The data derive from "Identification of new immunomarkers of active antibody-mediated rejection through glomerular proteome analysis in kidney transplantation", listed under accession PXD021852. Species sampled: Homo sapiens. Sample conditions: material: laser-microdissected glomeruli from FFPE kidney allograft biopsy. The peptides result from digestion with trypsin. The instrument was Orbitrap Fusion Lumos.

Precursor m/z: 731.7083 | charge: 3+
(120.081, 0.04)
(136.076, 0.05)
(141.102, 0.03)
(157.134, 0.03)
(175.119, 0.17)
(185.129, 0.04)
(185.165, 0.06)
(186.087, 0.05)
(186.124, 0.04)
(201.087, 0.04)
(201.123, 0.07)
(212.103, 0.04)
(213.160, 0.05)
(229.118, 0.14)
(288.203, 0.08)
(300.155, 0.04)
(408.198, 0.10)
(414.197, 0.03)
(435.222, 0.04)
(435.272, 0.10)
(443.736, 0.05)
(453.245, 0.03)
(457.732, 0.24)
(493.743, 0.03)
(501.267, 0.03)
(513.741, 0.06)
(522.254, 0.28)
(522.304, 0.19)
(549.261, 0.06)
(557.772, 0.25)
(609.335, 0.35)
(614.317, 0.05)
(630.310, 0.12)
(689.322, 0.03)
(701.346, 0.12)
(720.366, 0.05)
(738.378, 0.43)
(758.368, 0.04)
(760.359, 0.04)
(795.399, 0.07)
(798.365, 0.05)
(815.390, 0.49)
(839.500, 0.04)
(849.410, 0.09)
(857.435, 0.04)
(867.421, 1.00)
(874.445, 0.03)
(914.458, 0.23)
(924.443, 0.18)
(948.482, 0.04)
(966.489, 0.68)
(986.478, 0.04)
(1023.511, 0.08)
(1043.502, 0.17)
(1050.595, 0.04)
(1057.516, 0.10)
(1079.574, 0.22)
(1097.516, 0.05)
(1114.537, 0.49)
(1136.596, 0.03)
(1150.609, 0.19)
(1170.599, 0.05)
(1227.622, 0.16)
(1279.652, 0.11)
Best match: K[+57.0215]SDLEANVEALVEESSFLR
Confidence: fairly confident, 85%
Runners-up: [+57.0215]-KSDLEANVEALVEESSFLR, doubtful, 5%
Mods: carbamidomethylation on K1 | Formula: C94H153N25O35 | Calculated monoisotopic mass: 2192.0961 Da | Error: +3.2 ppm | Species: Homo sapiens | Observed mass: 2192.103 Da | Stretches of unproven order: K1-L4
Assigned peaks for the leading candidate: immonium F (120.08); internal AL-CO (157.13); y1 (175.12); internal AL (185.13); internal LV-CO (185.17); internal AN (186.09); internal EA (201.09); internal DL-CO (201.12); internal LV (213.16); internal DL (229.12); y2 (288.20); internal VEA (300.16); b7++ (408.20); internal EANV (414.20); internal SSFL (435.22); y3 (435.27); b8++ (457.73); b4 (501.27); b9-NH3++ (513.74); b9++ (522.25); y4 (522.30); b10-NH3++ (549.26); b10++ (557.77); y5 (609.34); b11++ (614.32); b5 (630.31); b6 (701.35); y6-H2O (720.37); y6 (738.38); b7-NH3 (798.37); b7 (815.39); y7-H2O (849.41); y7 (867.42); b8 (914.46); y8-H2O (948.48); y8 (966.49); b9 (1043.50); y9 (1079.57); b10-NH3 (1097.52); b10 (1114.54); y10 (1150.61); b11 (1227.62); y11 (1279.65)